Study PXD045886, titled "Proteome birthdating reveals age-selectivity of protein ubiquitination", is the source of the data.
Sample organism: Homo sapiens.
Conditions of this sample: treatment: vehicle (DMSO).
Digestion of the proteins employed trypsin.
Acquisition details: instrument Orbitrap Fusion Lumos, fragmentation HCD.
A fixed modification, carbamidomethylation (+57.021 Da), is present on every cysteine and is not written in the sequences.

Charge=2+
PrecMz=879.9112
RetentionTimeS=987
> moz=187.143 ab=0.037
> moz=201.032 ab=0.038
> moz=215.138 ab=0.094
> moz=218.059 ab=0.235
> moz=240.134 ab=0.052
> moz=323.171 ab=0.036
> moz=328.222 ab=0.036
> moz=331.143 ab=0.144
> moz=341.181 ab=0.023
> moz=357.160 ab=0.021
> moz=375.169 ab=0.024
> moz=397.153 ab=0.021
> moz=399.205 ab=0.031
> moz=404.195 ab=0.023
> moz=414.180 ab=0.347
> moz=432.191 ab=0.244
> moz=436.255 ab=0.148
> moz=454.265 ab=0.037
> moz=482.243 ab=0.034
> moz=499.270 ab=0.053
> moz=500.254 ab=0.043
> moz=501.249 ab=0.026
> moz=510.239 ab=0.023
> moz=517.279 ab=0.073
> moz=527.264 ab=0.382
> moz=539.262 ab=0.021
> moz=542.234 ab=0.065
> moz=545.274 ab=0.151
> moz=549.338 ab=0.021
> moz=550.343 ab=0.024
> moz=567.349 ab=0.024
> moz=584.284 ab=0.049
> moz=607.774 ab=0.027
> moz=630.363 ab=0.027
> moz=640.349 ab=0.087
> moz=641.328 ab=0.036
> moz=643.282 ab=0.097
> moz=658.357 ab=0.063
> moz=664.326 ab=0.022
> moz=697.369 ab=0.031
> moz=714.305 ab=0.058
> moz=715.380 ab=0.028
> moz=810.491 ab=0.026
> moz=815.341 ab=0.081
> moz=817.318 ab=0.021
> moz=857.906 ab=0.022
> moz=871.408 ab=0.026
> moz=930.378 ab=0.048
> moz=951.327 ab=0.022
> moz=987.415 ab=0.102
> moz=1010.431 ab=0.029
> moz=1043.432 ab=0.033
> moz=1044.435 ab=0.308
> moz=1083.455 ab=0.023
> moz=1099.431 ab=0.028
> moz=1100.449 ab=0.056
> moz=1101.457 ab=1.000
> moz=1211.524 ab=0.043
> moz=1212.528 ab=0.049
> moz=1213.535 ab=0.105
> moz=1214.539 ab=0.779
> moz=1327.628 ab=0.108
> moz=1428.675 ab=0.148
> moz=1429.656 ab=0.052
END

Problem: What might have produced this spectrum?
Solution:
1. GCITIIGGGDTATCCAK(+4.03) [very strong, 99%]

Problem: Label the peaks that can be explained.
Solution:
187.143  int. IT-CO
215.138  int. IT
218.059  b2
328.222  int. ITI
331.143  b3
357.160  int. CIT-H2O
375.169  int. CIT
404.195  a4
414.180  b4-H2O
432.191  b4
517.279  a5
527.264  b5-H2O
542.234  y4
545.274  b5
607.774  y12++
630.363  a6
640.349  b6-H2O
643.282  y5
658.357  b6
697.369  b7-H2O
715.380  b7
987.415  y9
1044.435  y10
1083.455  y11-H2O
1101.457  y11
1214.539  y12
1327.628  y13
1428.675  y14

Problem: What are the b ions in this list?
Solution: b2, b3, b4, b5, b6 and b7.

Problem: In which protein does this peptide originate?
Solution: Phosphoglycerate kinase 1 (PGK1, P00558), residues 366 to 382.